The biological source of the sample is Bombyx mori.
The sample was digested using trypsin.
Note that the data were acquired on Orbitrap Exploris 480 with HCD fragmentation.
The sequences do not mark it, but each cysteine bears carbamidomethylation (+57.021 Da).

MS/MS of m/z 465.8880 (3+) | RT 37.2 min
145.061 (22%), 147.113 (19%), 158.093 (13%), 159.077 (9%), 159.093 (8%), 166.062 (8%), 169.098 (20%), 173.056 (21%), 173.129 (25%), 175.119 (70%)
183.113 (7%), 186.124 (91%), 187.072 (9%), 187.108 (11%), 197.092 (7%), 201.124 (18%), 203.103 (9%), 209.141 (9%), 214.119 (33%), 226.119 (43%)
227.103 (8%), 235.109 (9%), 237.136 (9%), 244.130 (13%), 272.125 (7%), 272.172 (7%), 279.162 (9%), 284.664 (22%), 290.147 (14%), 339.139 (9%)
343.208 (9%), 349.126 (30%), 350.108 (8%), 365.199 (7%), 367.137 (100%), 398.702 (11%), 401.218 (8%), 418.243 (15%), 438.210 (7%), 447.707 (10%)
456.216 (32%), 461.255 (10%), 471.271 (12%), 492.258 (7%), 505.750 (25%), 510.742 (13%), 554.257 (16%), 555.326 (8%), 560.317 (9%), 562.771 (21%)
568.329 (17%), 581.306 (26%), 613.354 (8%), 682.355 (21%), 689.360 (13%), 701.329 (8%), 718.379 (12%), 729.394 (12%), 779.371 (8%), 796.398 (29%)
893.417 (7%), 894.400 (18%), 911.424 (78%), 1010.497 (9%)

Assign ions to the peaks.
{"175.119": "y1", "290.147": "y2", "418.243": "y3", "581.306": "y4", "682.355": "y5", "796.398": "y6", "398.702": "y6^2", "911.424": "y7", "456.216": "y7^2", "1010.497": "y8", "505.750": "y8^2", "562.771": "y9^2", "173.056": "b2", "272.125": "b3", "158.093": "y1-17", "401.218": "y3-17", "779.371": "y6-17", "893.417": "y7-18", "894.400": "y7-17", "447.707": "y7-17^2", "554.257": "y9-17^2", "145.061": "a2", "244.130": "a3", "186.124": "internal-VN-28", "214.119": "internal-VN"}

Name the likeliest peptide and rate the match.
DGVNVDNTYKDR (confidence 99%)

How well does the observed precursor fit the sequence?
Compared with the calculated m/z (465.8882), the error amounts to -0.3 ppm.